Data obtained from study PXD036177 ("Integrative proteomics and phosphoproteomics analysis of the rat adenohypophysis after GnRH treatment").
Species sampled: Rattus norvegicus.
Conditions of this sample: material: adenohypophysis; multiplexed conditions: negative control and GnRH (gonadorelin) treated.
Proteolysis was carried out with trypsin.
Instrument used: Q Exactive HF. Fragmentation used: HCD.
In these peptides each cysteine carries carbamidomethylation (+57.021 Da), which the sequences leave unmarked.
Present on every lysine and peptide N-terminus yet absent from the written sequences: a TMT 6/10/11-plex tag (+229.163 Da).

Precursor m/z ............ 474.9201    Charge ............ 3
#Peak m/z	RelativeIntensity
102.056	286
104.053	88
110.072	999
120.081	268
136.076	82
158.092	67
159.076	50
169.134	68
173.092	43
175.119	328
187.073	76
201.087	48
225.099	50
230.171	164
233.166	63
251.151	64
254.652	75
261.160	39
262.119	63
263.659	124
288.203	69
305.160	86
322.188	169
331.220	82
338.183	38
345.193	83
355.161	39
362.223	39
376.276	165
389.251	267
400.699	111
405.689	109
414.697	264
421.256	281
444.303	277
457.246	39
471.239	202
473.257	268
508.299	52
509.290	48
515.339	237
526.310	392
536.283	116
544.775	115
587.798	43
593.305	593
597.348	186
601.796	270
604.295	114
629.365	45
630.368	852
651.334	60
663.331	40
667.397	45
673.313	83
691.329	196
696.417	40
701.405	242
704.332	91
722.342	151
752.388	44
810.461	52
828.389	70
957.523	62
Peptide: TLADAEGDVFR 99%
Modified residues: only the fixed ones | Elemental formula: C59[13C]4H100N15[15N]O21 | Theoretical neutral mass: 1421.7353 Da | Precursor mass error: +2.2 ppm | Bonds covered: 10 of 10
Interpreted peaks:
102.056 E immonium
120.081 F immonium
158.092 y1-NH3
175.119 y1
230.171 tag ion
305.160 y2-NH3
322.188 y2
331.220 b1
421.256 y3
444.303 b2
515.339 b3
536.283 y4
593.305 y5
630.368 b4
701.405 b5
704.332 y6-H2O
722.342 y6
Looks chimeric with: DQMSHLFNVAHTLR/4 at m/z 475.25, with y2 288.203, y3 389.251, b2 473.257, y4 526.310, y5 597.348, b3 604.295, b4 691.329, y6 696.417, y7 810.461, b5 828.389, y8 957.523